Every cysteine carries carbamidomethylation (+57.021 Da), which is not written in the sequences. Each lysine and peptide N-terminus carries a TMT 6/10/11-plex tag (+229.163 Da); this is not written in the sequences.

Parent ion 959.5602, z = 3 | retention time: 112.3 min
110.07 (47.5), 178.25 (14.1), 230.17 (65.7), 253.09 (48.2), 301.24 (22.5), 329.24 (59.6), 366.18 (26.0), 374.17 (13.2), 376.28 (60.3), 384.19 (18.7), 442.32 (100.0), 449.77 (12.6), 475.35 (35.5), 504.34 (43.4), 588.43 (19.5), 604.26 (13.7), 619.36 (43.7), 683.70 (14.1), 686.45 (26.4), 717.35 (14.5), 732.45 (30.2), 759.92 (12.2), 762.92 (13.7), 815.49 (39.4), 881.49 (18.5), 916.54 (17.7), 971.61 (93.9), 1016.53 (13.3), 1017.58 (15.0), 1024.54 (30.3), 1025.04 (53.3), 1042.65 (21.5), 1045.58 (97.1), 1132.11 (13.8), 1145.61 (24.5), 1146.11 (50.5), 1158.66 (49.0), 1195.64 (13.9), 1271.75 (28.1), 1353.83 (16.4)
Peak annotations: 110.07: H immonium; 230.17: tag ion; 253.09: HD internal; 301.24: a1; 329.24: b1; 366.18: IHD internal; 374.17: PFE internal; 376.28: y1; 384.19: PGTQ internal; 442.32: b2; 475.35: y2; 588.43: y3; 604.26: PFETE internal; 686.45: b4; 717.35: PFETEI internal; 815.49: b5; 916.54: b6; 971.61: y7; 1017.58: a7; 1042.65: y8; 1045.58: b7; 1158.66: b8; 1271.75: b9; 1353.83: y11
Match: VIPFETEIIHDPTLAPGTQIVK
Certainty: 0.99
PTMs: only the fixed ones
Chemical formula: C128[13C]8H220N28[15N]2O37
Share of listed intensity explained: 70%
Protein match: VanW family protein (Dhaf_4437, B8FVP0)

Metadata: The sample comes from Desulfitobacterium hafniense DCB-2. Experimental condition: strain: DCB-2; material: cells; extract: OFF-Gel peptide fraction; fraction: 02. Proteins were digested with trypsin. Acquisition: HCD on Orbitrap Fusion Lumos.